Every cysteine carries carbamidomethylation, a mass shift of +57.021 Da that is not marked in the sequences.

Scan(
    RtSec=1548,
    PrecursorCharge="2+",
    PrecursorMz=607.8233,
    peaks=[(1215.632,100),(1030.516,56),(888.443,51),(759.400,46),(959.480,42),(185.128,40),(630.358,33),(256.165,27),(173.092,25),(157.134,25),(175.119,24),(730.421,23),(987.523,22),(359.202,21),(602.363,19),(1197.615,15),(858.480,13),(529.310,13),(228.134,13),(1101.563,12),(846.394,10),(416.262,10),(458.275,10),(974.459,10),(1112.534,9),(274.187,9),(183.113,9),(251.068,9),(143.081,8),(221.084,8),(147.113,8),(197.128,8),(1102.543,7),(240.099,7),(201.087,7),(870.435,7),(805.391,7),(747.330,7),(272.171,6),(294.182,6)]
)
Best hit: LAAAEETAVSPR [99%]
Modifications: none | Precursor mass error: +1.5 ppm | Explained intensity: 58% | Protein: Protein PAXX (PAXX, Q9BUH6) | Precursor neutral mass: 1213.632 Da | Order not fixed by the main ion series: none
Peak labels: y10 1030.516, y8 888.443, y7 759.400, y9 959.480, b2 185.128, y6 630.358, b3 256.165, int TA 173.092, a2 157.134, y1 175.119, y3 359.202, y5 529.310, y11 1101.563, y4 458.275, int AA 143.081, int AE 201.087, y8-H2O 870.435, y2 272.171

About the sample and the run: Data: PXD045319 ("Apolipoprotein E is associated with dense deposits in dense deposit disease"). The specimen is from Homo sapiens. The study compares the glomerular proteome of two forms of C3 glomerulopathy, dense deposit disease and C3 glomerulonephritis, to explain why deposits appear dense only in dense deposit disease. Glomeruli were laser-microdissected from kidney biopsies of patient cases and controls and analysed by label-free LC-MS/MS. The sample: material: laser-microdissected glomeruli (FFPE kidney biopsy); clinical group: C3 glomerulonephritis. The digesting enzyme was trypsin.